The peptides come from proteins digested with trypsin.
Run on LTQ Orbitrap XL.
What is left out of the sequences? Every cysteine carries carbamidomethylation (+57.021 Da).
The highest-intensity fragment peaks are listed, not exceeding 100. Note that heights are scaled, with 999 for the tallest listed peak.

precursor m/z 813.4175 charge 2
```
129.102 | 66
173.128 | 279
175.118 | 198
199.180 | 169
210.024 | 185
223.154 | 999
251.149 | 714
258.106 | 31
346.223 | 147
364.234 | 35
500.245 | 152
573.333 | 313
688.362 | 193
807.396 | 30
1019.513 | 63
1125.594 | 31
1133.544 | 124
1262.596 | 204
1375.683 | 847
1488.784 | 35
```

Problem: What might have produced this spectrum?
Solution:
* HIIENSMLN[Deamidated]GEVIR [very high, 99%]

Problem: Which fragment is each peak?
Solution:
m/z 175.118: y1
m/z 223.154: a2
m/z 251.149: b2
m/z 346.223: b3-H2O
m/z 364.234: b3
m/z 573.333: y5
m/z 688.362: y6
m/z 1019.513: y9
m/z 1133.544: y10
m/z 1262.596: y11
m/z 1375.683: y12

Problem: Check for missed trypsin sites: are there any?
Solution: The peptide contains none.

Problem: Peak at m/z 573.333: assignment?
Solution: Ion y5 is the peak at m/z 573.333: the last 5 residues (GEVIR), charge 1+.

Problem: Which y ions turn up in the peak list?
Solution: y1, y5, y6, y9, y10, y11 and y12.

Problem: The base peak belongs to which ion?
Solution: The peak at m/z 223.154 comes from a2, that is, the first 2 residues (HI), charge 1+, minus CO.